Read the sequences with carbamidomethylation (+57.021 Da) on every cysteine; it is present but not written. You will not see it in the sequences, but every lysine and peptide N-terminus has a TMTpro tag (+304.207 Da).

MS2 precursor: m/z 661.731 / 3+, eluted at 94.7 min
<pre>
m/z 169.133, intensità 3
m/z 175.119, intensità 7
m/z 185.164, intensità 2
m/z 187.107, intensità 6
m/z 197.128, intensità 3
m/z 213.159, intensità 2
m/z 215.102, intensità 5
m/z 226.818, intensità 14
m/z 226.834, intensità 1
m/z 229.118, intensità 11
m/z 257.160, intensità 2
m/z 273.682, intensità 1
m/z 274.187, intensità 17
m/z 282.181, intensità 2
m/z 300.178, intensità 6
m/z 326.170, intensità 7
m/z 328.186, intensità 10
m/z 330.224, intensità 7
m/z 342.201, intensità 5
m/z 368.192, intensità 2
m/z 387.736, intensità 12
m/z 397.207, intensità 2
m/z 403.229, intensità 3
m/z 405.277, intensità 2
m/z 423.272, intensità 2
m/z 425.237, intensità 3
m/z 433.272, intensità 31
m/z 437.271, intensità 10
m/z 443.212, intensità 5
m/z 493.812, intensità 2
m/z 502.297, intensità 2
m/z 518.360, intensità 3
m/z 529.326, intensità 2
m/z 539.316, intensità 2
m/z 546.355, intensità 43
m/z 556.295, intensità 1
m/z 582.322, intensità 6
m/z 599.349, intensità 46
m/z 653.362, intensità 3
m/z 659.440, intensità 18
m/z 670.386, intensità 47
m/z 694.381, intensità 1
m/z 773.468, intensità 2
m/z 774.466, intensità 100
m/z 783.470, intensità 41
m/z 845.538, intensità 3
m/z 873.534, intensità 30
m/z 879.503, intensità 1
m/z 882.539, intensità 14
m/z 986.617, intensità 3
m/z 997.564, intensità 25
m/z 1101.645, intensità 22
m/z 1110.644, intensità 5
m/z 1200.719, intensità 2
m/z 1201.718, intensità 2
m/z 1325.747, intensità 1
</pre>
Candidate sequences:
1. QILDVLDVIAPVEVR [50%]
2. QILDVIDVIAPVEVR [50%]
The I/L forms fit the peaks equally well.
Observed mass: 1982.171 Da
Explained peaks (top candidate): 774.466 b(4) | 670.386 y(6) | 599.349 y(5) | 546.355 b(2) | 783.470 y(7) | 433.272 b(1) | 873.534 b(5) | 997.564 y(9) | 1101.645 b(7) | 659.440 b(3) | 274.187 y(2) | 882.539 y(8) | 229.118 LD internal | 328.186 LDV internal | 326.170 PVE internal | 175.119 y(1) | 582.322 y(5)-NH3 | 187.107 DV-CO internal | 300.178 y(5)^2+ | 215.102 DV internal | 1110.644 y(10) | 443.212 DVLD internal | 342.201 ILD internal | 425.237 PVEV internal | 845.538 a(5) | 169.133 PV-CO internal | 403.229 y(3) | 653.362 y(6)-NH3 | 986.617 b(6) | 518.360 a(2) | 197.128 PV internal | 185.164 VL-CO internal | 1201.718 b(8) isotope | 502.297 y(4) | 397.207 APVE internal | 1200.719 b(8) | 213.159 VL internal | 282.181 IAP internal | 529.326 b(2)-NH3 | 405.277 a(1) | 257.160 y(2)-NH3

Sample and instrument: Digestion: trypsin. Data were collected on Orbitrap Fusion Lumos.